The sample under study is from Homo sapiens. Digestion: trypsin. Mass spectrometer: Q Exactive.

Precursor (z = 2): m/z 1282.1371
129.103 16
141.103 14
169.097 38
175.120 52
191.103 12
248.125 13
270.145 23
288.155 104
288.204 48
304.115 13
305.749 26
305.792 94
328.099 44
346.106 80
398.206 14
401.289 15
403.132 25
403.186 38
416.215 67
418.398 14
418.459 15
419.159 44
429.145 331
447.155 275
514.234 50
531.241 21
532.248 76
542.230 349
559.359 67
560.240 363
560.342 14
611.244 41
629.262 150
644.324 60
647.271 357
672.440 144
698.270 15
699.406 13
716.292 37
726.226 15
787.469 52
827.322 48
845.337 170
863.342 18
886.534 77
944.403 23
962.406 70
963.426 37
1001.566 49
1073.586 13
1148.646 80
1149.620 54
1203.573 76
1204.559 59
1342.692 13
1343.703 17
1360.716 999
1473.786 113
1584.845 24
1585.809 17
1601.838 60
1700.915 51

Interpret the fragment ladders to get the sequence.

The neutral mass is 2562.260 Da for the 2+ precursor at m/z 1282.1371.

With water plus a proton (19.018) as the starting point, the y ladder from the C-terminus reads:
y1 175.120: +156.102 = R
y2 288.204: +113.084 = L/I
y3 401.289: +113.085 = L/I
y5 559.359: +158.070 = a gap, perhaps A + S, or G + T
y6 672.440: +113.081 = L/I
y7 787.469: +115.029 = D
y8 886.534: +99.065 = V
y9 1001.566: +115.032 = D
y10 1148.646: +147.080 = F
y12 1360.716: +212.070 = a gap, perhaps D + P
y13 1473.786: +113.070 = L/I
y14 1601.838: +128.052 = Q
y15 1700.915: +99.077 = V
The last y ion falls 862.35 short of MH+, which corresponds to a gap (residues unknown)

b ions: N-terminus first, starting mass one proton (1.007):
b ion 346.106: +345.099 = a gap (residues unknown)
b ion 447.155: +101.049 = T
b ion 560.240: +113.085 = L/I
b ion 647.271: +87.031 = S
b ion 863.342: +216.071 = a gap, perhaps D + T, or E + S
b ion 962.406: +99.064 = V

Together the steps give <345.099>TLS<216.071>VQL<212.070>FDVDL<158.070>LLR, with each open stretch written as its mass. Read L as L or I.

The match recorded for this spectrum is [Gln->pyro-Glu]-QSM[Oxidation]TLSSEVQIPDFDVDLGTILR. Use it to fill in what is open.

Gap 345.099 -> [Gln->pyro-Glu]-QSM[Oxidation] (345.099)
Gap 216.071 -> SE (216.075)
Gap 212.070 -> PD (212.080)
Gap 158.070 -> GT (158.069)
Peptide mass: 2562.252 Da (calculated).

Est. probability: 0.99
Ion assignments: y1 (175.120), LSS-H2O internal (270.145), LSS internal (288.155), y2 (288.204), SSE internal (304.115), b3-H2O (328.099), b3 (346.106), y3 (401.289), SSEV internal (403.186), a4 (419.159), b4-H2O (429.145), b4 (447.155), a5 (532.248), b5-H2O (542.230), y5 (559.359), b5 (560.240), b6-H2O (629.262), b6 (647.271), y6 (672.440), b7-H2O (716.292), y7 (787.469), b8-H2O (845.337), b8 (863.342), y8 (886.534), b9-H2O (944.403), b9 (962.406), y9 (1001.566), y10 (1148.646), b11 (1203.573), y12-H2O (1342.692), y12-NH3 (1343.703), y12 (1360.716), y13 (1473.786), y14-NH3 (1584.845), y14 (1601.838), y15 (1700.915)